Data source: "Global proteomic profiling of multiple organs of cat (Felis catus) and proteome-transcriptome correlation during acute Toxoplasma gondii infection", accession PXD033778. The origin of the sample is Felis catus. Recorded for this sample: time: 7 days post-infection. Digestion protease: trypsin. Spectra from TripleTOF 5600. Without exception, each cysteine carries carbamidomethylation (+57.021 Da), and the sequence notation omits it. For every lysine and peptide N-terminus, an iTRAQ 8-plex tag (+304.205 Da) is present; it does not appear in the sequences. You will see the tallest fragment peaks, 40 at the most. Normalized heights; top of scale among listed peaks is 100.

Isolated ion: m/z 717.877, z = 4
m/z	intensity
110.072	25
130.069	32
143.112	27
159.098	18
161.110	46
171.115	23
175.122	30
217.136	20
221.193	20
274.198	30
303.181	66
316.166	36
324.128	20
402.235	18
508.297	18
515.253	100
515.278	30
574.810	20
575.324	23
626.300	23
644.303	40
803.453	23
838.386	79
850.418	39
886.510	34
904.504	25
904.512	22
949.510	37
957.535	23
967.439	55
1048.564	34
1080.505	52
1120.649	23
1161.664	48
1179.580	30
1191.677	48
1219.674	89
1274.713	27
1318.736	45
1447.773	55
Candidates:
- RDVQTPFAVELEVLEGHEPDAGR (confidence 99%)
Modified residues: only the fixed ones | Elemental formula: C118[13C]7H198N35[15N]O41 | Backbone bonds with an ion: 14 of 22 | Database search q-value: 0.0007 | Source protein: Acyl-CoA thioesterase 2 (LOC101092274, A0ABI8A1C5) | Residues: 134-156 | Protein's organism: Felis catus | Order not fixed by the main ion series: R1-Q4, P6-F7, L11-E12, G16-H17, P19-D20, A21-G22
Peak identities:
515.25,y5
1219.67,b8
838.39,y8
303.18,y3
967.44,y9
1447.77,b10
1080.51,y10
1191.68,a8
1318.74,b9
644.30,y6
316.17,internal PFA
886.51,b5-18
1179.58,y11
175.12,y1
110.07,H immonium
626.30,y6-18
803.45,b4
904.51,b5
324.13,internal EGH
574.81,b7^2
402.24,b4^2